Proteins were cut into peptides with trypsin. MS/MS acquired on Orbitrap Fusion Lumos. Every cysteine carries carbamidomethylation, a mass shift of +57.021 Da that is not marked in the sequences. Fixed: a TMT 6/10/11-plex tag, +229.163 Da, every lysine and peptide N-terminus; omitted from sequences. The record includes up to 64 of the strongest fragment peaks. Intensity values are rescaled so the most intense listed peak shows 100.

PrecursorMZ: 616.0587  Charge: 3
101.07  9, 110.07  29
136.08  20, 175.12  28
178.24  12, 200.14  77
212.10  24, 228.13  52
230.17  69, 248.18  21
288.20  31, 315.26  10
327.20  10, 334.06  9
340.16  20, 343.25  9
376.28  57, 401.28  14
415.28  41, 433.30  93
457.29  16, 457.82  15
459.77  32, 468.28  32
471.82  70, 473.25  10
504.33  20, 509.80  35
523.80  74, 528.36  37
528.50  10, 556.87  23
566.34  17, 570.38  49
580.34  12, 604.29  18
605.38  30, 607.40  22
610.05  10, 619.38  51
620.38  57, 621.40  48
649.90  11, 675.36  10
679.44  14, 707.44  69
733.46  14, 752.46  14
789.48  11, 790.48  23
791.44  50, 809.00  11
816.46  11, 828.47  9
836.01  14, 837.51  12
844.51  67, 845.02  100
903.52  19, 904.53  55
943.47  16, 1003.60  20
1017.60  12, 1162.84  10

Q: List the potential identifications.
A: LKELIGETAGK
Confidence: confident
Could also be: none in contention

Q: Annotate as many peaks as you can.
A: y(1)+ = 376.28, y(2)+ = 433.30, y(3)+ = 504.33, y(4)+ = 605.38, y(6)+ = 791.44, y(7)+ = 904.53, y(8)+ = 1017.60, y(10)++ = 752.46, b(1)+ = 343.25, b(3)++ = 415.28, b(4)++ = 471.82, b(5)++ = 528.36, b(6)++ = 556.87, b(7)++ = 621.40, b(9)++ = 707.44, a(1)+ = 315.26, precursor-H2O+++ = 610.05, cleaved tag = 230.17

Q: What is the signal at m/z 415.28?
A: The signal at m/z 415.28 is annotated b(3)++: the first 3 residues (LKE), charge 2+.